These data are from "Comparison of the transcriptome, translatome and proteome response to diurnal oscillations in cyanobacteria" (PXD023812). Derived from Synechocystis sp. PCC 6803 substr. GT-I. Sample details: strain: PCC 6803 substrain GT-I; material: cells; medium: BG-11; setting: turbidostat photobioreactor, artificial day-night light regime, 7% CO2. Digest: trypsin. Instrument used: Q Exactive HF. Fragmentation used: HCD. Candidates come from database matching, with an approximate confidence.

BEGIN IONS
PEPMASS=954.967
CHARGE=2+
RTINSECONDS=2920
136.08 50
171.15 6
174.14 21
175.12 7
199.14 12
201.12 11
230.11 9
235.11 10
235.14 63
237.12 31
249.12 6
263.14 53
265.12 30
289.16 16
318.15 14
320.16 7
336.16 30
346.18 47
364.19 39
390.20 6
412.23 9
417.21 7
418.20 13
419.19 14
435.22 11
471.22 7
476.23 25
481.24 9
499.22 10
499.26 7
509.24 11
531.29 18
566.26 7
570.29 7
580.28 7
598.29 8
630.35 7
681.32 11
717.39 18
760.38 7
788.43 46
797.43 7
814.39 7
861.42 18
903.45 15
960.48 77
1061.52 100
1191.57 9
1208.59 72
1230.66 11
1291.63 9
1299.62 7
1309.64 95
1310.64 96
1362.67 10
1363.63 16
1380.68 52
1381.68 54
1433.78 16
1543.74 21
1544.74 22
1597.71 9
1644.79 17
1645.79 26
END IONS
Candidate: VVISFGDC[Carbamidomethyl]AVTANVPGM[Oxidation]R (confidence 90%)
Explained intensity: 9%
Taxon: Synechocystis sp.
Order taken from the database: S4-F5, G6-D7, C8-V10, A12-V14, P15-M17
Fragment ions: 175.12 [y1]; 476.23 [y4]; 760.38 [y7]; 861.42 [y8]; 1191.57 [y11]; 1363.63 [y13]; 1597.71 [y15]; 199.14 [b2]; 412.23 [y4-CH4SO]; 797.43 [y8-CH4SO]; 1299.62 [y13-CH4SO]; 171.15 [a2]